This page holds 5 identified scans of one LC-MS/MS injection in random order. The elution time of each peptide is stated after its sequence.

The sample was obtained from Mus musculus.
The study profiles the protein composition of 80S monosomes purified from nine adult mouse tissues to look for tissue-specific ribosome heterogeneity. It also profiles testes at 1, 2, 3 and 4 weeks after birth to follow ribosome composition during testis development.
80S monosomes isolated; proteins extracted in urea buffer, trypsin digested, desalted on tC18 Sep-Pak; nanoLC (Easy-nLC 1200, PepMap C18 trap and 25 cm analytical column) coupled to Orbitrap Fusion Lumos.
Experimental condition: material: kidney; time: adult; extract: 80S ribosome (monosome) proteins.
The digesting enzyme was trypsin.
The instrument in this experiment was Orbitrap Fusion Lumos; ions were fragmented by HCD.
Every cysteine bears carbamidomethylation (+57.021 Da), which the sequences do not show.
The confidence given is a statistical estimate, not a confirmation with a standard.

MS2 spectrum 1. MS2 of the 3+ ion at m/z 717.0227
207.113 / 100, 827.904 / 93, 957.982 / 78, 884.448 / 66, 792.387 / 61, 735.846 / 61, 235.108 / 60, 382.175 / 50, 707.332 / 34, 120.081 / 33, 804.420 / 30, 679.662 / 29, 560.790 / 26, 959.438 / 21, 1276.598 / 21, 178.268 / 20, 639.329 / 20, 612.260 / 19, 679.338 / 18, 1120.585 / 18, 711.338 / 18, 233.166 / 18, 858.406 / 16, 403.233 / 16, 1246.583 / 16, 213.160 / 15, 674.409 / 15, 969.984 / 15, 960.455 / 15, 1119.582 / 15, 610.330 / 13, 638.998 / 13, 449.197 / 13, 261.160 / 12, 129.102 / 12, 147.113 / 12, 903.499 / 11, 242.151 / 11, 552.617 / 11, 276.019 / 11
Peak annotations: imm. F = 120.08, y1-H2O = 129.10, y1 = 147.11, a2 = 207.11, int FI-CO = 233.17, b2 = 235.11, int ALG = 242.15, int FI = 261.16, b3 = 382.18, y4 = 403.23, y13^2+ = 707.33, precursor-NH3^3+ = 711.34, y14^2+ = 735.85, y15^2+ = 792.39, y8 = 804.42, y16^2+ = 827.90, y17^2+ = 884.45, y9 = 903.50, y18^2+ = 957.98, b11 = 1246.58, y12 = 1276.60
Candidate peptides:
- SFFIALGHDEEVSGEKGAQK	0.99
RT: 50.1 min

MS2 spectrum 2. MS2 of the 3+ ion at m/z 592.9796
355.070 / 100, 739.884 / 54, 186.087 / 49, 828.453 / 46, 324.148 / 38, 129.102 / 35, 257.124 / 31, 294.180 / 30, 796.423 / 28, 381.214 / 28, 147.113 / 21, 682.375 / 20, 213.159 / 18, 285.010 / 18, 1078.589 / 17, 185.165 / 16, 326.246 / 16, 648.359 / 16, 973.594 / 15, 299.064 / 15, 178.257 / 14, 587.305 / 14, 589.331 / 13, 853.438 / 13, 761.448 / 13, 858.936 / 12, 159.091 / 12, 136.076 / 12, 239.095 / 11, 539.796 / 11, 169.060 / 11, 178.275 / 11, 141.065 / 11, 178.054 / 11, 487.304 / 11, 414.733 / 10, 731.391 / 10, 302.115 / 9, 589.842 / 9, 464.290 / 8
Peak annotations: y1-H2O = 129.10, y1 = 147.11, imm. W = 159.09, b2-NH3 = 169.06, b2 = 186.09, y2 = 294.18, y4 = 464.29, y9^2+ = 539.80, precursor-NH3^3+ = 587.31, y10^2+ = 589.33, y11^2+ = 682.38, y12^2+ = 739.88, y13^2+ = 796.42, y14^2+ = 853.44, y9 = 1078.59
Candidate peptides:
- ANIDWVKENKDAVFK	0.99
RT: 48.2 min

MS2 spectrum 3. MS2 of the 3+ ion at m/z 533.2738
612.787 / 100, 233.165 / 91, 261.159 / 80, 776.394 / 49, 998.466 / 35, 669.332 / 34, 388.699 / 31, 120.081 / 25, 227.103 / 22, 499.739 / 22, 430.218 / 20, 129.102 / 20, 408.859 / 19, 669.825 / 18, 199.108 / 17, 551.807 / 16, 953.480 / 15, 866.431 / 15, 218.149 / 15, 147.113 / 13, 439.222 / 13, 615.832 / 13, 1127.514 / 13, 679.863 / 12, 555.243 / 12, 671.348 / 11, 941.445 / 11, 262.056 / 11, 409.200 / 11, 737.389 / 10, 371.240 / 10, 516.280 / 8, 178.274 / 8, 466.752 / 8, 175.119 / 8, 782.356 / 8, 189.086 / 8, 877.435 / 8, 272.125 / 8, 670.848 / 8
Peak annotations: imm. F = 120.08, y1-H2O = 129.10, y1 = 147.11, int PE-CO = 199.11, y2 = 218.15, int PE = 227.10, a2 = 233.17, b2 = 261.16, y11^3+ = 408.86, y9^2+ = 499.74, y11^2+ = 612.79, y12^2+ = 669.33, y8 = 941.45, y9 = 998.47, y10 = 1127.51
Candidate peptides:
- LFLPEGPCEHTVAK	0.99
RT: 44.9 min

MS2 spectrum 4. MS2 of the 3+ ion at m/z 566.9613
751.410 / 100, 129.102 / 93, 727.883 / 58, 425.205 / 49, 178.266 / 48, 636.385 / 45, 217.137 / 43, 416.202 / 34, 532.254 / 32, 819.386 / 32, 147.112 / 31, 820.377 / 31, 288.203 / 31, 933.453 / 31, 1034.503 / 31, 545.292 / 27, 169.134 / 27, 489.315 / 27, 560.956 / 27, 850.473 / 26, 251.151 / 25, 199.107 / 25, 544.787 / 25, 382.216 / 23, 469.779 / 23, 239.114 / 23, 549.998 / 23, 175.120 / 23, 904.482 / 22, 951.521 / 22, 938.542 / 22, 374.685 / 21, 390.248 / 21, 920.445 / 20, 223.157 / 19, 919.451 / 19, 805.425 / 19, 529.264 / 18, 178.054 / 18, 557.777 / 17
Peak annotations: y1-H2O = 129.10, y1 = 147.11, a2 = 217.14, int HT = 239.11, b6^2+ = 374.69, y3 = 390.25, b7-H2O^2+ = 416.20, b7^2+ = 425.21, y4 = 489.32, b9^2+ = 532.25, precursor-H2O^3+ = 560.96, y5 = 636.39, y12^2+ = 727.88, y6 = 751.41, y7 = 850.47, y8 = 951.52
Candidate peptides:
- LMHTHQTVDFVSRK	0.99
RT: 17.8 min

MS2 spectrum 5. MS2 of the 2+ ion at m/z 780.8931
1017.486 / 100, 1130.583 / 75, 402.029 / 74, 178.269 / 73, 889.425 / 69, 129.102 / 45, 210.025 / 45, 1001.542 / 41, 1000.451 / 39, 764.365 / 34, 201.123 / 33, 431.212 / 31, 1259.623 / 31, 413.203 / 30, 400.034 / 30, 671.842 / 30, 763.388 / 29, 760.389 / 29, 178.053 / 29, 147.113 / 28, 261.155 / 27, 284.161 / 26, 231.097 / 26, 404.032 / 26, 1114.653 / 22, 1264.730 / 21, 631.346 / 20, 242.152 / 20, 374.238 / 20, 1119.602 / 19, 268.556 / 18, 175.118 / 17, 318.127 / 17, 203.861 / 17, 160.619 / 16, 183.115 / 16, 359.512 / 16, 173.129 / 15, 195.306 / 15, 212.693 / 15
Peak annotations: y1-H2O = 129.10, y1 = 147.11, a2 = 173.13, b2-H2O = 183.12, b2 = 201.12, int TE = 231.10, y2 = 261.16, b3-H2O = 284.16, int STE = 318.13, y3 = 374.24, b4-H2O = 413.20, b4 = 431.21, y5 = 631.35, y6 = 760.39, y7 = 889.43, y8-NH3 = 1000.45, y8 = 1017.49, y9 = 1130.58, y10 = 1259.62
Candidate peptides:
- LSTELQEEQELNK	0.99
RT: 40.5 min